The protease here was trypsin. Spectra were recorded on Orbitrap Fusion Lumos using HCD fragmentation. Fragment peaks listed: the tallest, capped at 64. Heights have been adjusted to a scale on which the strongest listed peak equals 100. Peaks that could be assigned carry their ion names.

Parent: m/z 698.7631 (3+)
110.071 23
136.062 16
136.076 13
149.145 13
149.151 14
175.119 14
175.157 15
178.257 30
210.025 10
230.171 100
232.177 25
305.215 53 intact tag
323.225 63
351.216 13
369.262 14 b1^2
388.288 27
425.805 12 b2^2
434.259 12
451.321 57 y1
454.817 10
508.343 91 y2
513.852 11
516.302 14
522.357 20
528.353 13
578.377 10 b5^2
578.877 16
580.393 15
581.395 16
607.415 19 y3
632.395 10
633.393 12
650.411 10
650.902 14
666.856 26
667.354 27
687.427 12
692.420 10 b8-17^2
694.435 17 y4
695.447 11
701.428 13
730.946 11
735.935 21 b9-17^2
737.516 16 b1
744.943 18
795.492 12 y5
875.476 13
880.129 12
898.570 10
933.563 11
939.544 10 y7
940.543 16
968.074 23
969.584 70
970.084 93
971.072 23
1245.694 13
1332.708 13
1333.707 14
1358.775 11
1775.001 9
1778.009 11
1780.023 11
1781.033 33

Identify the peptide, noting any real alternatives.
(+304.21)-K(+304.21)LGFTGSTSVGK(+304.21) - almost certain

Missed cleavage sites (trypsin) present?
The count is 1, after K1.

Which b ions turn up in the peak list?
b1, b2 and b5.

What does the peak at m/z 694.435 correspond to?
m/z 694.435 is y4: the last 4 residues (SVGK), charge 1+.